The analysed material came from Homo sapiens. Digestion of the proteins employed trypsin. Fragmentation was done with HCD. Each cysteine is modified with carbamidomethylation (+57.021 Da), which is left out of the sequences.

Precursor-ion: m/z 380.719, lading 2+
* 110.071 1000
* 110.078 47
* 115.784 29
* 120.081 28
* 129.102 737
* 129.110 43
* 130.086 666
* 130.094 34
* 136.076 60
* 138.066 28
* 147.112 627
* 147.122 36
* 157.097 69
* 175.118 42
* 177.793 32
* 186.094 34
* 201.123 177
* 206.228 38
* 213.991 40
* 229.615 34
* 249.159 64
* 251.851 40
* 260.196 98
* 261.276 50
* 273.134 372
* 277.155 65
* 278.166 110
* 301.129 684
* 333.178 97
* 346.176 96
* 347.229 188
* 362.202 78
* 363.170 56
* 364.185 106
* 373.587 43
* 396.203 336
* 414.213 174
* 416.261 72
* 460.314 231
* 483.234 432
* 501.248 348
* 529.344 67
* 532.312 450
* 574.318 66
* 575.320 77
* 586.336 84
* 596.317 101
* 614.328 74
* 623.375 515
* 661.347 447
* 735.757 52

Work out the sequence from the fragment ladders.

Given a precursor m/z of 380.719 and a charge of 2+, the neutral mass equals 759.423 Da.

Reading the y ions from the C-terminus, with water plus a proton (19.018) as the start:
y1 147.112: +128.094 = K
y2 260.196: +113.084 = L/I
y3 347.229: +87.033 = S
y4 460.314: +113.085 = L/I
y5 623.375: +163.061 = Y
What remains between the final y ion and the whole peptide (MH+)? 137.06 = H

Series: b; read from: N-terminus; start: a proton (1.007):
b2 301.129: +300.122 = possibly H + Y, or N + W (order not shown)
b3 414.213: +113.084 = L/I
b4 501.248: +87.035 = S
b5 614.328: +113.080 = L/I
From the last b ion to the whole peptide (MH+, less water): 128.09 = K

HYLSLK is the matched peptide, and its calculated mass is 759.428 Da. These steps cannot tell L from I.

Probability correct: 99%
Annotated peaks: y1 at 147.112 | y2 at 260.196 | y3 at 347.229 | y4 at 460.314 | y5 at 623.375 | b2 at 301.129 | b3 at 414.213 | b4 at 501.248 | b5 at 614.328 | y1-H2O at 129.102 | y1-NH3 at 130.086 | b3-H2O at 396.203 | b4-H2O at 483.234 | b5-H2O at 596.317 | a2 at 273.134 | a5 at 586.336 | int(LS) at 201.123 | int(YL-CO) at 249.159 | int(YL) at 277.155 | int(YLS-H2O) at 346.176 | int(YLS) at 364.185 | imm. H at 110.071 | imm. Y at 136.076